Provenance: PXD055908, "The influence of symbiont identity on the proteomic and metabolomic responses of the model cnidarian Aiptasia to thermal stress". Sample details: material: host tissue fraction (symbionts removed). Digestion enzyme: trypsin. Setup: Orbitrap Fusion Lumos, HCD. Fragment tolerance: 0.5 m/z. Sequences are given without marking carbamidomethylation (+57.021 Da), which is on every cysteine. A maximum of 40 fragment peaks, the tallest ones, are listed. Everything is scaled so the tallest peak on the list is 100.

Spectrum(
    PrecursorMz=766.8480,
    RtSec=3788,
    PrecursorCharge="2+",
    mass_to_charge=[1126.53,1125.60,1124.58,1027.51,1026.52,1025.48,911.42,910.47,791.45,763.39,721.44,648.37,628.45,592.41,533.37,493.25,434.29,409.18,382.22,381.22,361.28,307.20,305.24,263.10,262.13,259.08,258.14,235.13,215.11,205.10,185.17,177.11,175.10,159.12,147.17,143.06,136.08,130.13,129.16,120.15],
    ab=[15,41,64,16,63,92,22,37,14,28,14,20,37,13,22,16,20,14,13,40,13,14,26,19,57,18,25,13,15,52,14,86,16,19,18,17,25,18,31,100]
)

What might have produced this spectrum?
GFGFVDFDDVESAK
P(correct): 99%

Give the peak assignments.
147.17,y1 +K
305.24,y3 +SA
434.29,y4 +E
533.37,y5 +V
648.37,y6 +D
763.39,y7 +D
910.47,y8 +F
1025.48,y9 +D
1124.58,y10 +V
205.10,b2 +GF
262.13,b3 +G
409.18,b4 +F
129.16,y1-H2O
177.11,a2
381.22,a4
120.15,imm F
911.42,y8 13C
1026.52,y9 13C
1125.60,y10 13C

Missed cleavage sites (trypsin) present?
No.

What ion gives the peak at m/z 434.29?
It is y4 at m/z 434.29: the last 4 residues (ESAK), charge 1+.